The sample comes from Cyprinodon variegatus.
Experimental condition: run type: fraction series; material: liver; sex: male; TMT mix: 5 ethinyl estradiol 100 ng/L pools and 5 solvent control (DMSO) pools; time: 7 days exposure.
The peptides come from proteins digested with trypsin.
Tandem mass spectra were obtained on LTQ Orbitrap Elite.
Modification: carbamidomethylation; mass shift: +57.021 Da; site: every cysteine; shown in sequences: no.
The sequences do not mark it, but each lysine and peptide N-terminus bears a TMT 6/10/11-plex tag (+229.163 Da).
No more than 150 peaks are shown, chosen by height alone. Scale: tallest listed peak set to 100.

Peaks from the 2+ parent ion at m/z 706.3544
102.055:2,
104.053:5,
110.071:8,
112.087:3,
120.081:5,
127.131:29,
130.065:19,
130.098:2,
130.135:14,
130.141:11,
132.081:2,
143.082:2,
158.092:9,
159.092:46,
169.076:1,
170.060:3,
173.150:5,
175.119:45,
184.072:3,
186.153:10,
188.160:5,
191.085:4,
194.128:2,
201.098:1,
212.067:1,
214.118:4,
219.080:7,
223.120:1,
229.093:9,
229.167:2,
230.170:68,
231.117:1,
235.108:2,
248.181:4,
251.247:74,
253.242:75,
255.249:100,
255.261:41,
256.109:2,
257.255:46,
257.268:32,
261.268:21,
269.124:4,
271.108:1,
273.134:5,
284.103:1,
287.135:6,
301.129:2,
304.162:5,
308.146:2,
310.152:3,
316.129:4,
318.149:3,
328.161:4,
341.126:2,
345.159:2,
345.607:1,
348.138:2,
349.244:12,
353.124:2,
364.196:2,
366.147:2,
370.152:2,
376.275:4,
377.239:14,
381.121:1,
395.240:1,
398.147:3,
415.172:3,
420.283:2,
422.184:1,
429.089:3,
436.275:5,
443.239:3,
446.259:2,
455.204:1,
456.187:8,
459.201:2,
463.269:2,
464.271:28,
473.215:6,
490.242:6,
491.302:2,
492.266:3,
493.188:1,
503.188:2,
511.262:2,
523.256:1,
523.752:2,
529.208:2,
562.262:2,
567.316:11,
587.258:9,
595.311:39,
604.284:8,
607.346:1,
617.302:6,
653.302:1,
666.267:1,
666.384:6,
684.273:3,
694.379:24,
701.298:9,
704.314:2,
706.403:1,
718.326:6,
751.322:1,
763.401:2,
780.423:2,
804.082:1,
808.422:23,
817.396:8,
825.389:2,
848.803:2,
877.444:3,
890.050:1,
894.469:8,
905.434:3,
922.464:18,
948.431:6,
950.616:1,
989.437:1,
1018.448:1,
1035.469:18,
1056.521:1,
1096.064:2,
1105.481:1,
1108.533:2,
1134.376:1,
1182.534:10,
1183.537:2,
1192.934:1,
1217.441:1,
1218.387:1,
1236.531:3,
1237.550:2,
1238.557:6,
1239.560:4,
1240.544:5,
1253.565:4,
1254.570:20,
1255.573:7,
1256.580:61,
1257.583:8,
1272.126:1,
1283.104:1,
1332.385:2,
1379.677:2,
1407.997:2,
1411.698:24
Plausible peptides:
1. FSMVNNWER (confidence 99%)
Molecular formula: C60[13C]4H95N16[15N]O17S; Calculated monoisotopic mass: 1410.6917 Da; Explained intensity: 43%; Bond coverage: 8 of 8; From protein: UDP-glucuronosyltransferase (A0A3Q2E862); Residues: 137-145; Species: Cyprinodon variegatus; Observed mass: 1410.694 Da; Residues the ladder does not order: none
Ions assigned: 102.055 [imm. E], 104.053 [imm. M], 112.087 [imm. R-NH3], 120.081 [imm. F], 127.131 [reporter], 130.135 [reporter], 130.141 [reporter], 158.092 [y1-NH3], 159.092 [imm. W], 175.119 [y1], 230.170 [tag ion], 287.135 [y2-NH3], 304.162 [y2], 318.149 [internal SMV], 328.161 [internal VNN], 345.159 [internal MVN], 349.244 [a1], 377.239 [b1], 415.172 [internal NNW], 436.275 [a2], 446.259 [b2-H2O], 459.201 [internal MVNN], 464.271 [b2], 473.215 [y3-NH3], 490.242 [y3], 567.316 [a3], 587.258 [y4-NH3], 595.311 [b3], 604.284 [y4], 666.384 [a4], 694.379 [b4], 701.298 [y5-NH3], 718.326 [y5], 780.423 [a5], 808.422 [b5], 817.396 [y6], 894.469 [a6], 905.434 [b6-NH3], 922.464 [b6], 948.431 [y7], 1018.448 [y8-NH3], 1035.469 [y8], 1411.698 [precursor]